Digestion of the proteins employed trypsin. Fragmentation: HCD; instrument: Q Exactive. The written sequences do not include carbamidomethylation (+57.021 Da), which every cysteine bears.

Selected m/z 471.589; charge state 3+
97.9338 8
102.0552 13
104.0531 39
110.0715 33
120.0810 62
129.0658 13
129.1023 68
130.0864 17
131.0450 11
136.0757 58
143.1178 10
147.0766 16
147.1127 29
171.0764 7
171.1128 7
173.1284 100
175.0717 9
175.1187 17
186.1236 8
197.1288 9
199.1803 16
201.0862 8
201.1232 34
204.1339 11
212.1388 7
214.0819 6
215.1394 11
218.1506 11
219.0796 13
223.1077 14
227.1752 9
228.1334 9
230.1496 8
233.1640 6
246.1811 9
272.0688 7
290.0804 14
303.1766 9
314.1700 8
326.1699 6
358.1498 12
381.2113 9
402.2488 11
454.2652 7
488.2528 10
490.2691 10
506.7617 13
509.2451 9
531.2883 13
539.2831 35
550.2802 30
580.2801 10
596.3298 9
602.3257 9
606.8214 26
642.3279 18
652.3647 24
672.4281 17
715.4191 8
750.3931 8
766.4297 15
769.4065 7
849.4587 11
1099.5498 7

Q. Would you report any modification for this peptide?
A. No, none to report.

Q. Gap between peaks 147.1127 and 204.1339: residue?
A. The difference is 57.0212, which corresponds to glycine (G), residue mass 57.0215.

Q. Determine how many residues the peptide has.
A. Residues: 12.

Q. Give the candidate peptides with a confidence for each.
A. SLLSYVNREFGK
Conf.: 99%

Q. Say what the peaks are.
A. 102.0552 = E immonium, 120.0810 = F immonium, 129.1023 = y1-H2O, 130.0864 = y1-NH3, 136.0757 = Y immonium, 147.1127 = y1, 173.1284 = a2, 186.1236 = y2-H2O, 201.1232 = b2, 204.1339 = y2, 506.7617 = y8++, 550.2802 = y9++, 606.8214 = y10++, 750.3931 = y6, 849.4587 = y7, 1099.5498 = y9

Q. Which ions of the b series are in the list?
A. b2.

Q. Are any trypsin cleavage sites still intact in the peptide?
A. 1 left uncut: after R8.

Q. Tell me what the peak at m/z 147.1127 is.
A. The ion y1 accounts for m/z 147.1127: the last residue (K), charge 1+.

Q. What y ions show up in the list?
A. y1, y2, y6, y7, y8, y9 and y10.